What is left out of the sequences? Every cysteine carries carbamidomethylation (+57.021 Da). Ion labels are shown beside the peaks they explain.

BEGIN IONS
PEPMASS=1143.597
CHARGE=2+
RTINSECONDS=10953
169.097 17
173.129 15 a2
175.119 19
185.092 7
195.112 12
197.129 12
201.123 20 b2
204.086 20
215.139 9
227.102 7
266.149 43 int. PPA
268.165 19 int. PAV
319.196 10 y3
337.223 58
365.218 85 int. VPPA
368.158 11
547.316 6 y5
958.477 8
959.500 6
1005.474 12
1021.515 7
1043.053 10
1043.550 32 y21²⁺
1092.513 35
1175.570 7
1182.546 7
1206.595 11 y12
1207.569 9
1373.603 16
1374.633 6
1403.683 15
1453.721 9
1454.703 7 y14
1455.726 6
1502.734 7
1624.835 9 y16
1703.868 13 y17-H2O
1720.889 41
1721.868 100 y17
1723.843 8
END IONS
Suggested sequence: TVPPAVPGITFLSGGQ(+0.98)SELDATK
Assignment confidence: 25%
Close rivals: TVPPAVPGITFLSGGQSELDATK at M+1 (confidence 20%)
Neutral mass: 2285.179 Da

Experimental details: The sample originates from Schistosoma mansoni. Sample conditions: material: male posterior third (back end); time: adult, 45 days after mouse infection; sex: male. Digested with trypsin.